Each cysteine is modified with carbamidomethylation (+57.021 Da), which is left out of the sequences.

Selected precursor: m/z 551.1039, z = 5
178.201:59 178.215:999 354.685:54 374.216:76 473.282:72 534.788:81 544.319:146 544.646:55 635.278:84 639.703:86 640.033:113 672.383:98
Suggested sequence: HGDLPDIQIK[GG]HSSLITPLQAVAQR
Match probability: 0.60
Interpreted peaks: 374.216 y3; 473.282 y4; 544.319 y5; 672.383 y6; 635.278 b6

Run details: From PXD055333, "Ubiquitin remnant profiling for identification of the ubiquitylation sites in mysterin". The sample derives from Homo sapiens. Recorded for this sample: strain: HEK293T; material: cells; genotype: mysterin RING finger and RZ finger mutant (H4014N/H4509A) overexpression; extract: K-ε-GG ubiquitin remnant peptide enrichment. Digestion: trypsin. Recorded with HCD fragmentation (instrument: Orbitrap Fusion Lumos).